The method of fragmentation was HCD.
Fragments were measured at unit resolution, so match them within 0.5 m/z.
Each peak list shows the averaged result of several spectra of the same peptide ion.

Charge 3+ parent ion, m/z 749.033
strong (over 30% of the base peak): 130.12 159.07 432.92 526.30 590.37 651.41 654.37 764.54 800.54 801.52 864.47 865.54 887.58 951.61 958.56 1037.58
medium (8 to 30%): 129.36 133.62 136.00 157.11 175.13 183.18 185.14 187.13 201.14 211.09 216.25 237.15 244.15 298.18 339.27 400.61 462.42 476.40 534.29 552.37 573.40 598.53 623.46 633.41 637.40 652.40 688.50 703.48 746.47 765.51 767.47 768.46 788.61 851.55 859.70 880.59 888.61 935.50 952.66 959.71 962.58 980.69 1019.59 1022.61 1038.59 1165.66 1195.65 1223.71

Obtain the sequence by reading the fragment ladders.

A neutral mass of 2244.077 Da follows from the precursor at m/z 749.033 with charge 3+.

y series read C-terminus first; origin at water plus a proton (19.018):
y1 175.13: +156.11 = R
y 526.30: +351.17 = a gap of unknown composition
y 654.37: +128.07 = K/Q
y 767.47: +113.10 = L/I
y 864.47: +97.00 = P
y 951.61: +87.14 = S
y 1022.61: +71.00 = A
Whole peptide (MH+) minus the last y ion: 1222.47 = a gap of unknown composition

For the b series, read from the N-terminus and start from a proton (1.007):
b 552.37: +551.36 = a gap of unknown composition
b 651.41: +99.04 = V
b 764.54: +113.13 = L/I
b 851.55: +87.01 = S
b 980.69: +129.14 = E
b 1037.58: +56.89 = G
b 1223.71: +186.13 = W

So far the sequence reads [gap 551.36]VLSEGWASPL(K/Q)[gap 351.17]R, with masses in place of the unread parts. Each L may be isoleucine.

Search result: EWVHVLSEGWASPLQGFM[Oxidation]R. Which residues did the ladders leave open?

EWVH accounts for the 551.36 gap (calc. 551.249).
GFM[Oxidation] accounts for the 351.17 gap (calc. 351.125).
Whole peptide: calculated 2244.079 Da, measured 2244.077.

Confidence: very high, 99%
What each peak is: 159.07: imm. W | 864.47: y7 | 1037.58: b9 | 951.61: y8 | 654.37: y5 | 432.92: y7^2 | 651.41: b5 | 526.30: y4 | 764.54: b6 | 865.54: y7 iso1 | 552.37: b4 | 746.47: b6-H2O | 633.41: y11^2 or b5-H2O | 767.47: y6 | 1038.59: b9 iso1 | 1022.61: y9 | 1019.59: b9-H2O | 534.29: b4-H2O | 980.69: b8 | 476.40: y8^2 | 962.58: b17^2 or b8-H2O | 175.13: y1 | 952.66: y8 iso1 | 851.55: b7 | 298.18: b2-H2O | 1223.71: b10 | 652.40: b5 iso1 | 768.46: y6 iso1 | 637.40: y5-NH3 | 765.51: b6 iso1